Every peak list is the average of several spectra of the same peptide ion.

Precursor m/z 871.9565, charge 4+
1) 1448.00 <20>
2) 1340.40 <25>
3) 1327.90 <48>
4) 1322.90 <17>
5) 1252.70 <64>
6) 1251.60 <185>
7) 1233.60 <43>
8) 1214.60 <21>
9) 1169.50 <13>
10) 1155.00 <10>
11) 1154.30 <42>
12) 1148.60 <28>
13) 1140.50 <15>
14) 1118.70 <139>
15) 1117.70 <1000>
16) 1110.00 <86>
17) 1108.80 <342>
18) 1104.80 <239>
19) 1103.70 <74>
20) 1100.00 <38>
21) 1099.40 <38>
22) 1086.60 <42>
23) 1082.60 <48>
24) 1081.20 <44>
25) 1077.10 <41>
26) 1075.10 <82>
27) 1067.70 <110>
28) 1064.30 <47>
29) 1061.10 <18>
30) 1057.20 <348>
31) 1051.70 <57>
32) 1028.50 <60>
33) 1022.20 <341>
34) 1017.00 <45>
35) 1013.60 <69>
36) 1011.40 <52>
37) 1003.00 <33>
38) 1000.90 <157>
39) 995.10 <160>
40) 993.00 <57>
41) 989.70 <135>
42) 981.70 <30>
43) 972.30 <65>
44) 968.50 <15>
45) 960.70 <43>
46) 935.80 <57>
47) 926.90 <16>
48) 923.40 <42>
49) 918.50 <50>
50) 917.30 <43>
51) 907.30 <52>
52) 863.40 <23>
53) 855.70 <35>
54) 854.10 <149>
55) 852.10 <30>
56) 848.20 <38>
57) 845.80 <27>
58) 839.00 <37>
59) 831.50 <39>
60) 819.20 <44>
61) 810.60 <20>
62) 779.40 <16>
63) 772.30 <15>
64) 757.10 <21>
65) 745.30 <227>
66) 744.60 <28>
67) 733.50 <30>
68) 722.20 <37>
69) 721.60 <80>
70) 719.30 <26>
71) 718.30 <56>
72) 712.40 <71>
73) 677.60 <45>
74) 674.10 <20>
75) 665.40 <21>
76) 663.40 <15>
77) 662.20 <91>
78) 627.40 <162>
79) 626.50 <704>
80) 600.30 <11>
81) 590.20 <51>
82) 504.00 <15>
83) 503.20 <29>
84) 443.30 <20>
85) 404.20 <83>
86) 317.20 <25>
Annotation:
| m/z | ion |
|---|---|
| 317.20 | y3 +AAR |
| 404.20 | y4 +S |
| 503.20 | y5 +V |
| 590.20 | y6 +S |
| 718.30 | y7 +Q |
| 1057.20 | y10 +LLL |
| 1251.60 | y12 +PP |
| 626.50 | y12^2+ |
| 662.20 | y13^2+ +A |
| 1000.90 | b17^2+ |
| 1117.70 | b19^2+ +YA |
| 1214.60 | b21^2+ +PP |
| 1233.60 | y12-H2O |
| 1108.80 | b19-H2O^2+ or b19-NH3^2+ |
| 719.30 | y7 isotope |
| 1252.70 | y12 isotope |
Best candidate: QM[+15.9949]LVTIATTLFM[+15.9949]HLYM[+15.9949]GYAPPLLLQSVSAAR
Est. probability: 0.99
Elemental formula: C158H254N38O44S3 | Monoisotopic mass: 3483.7968 Da | Backbone bonds with an ion: 9 of 30 | Source protein: SRP-independent targeting protein 3 homolog (pho88, O42940) | Order not fixed by the main ion series: Q1-G17, A29-R31

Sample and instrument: Taxonomy: Schizosaccharomyces pombe. Ions fragmented via CID. Fragment m/z values are accurate only to about 0.5.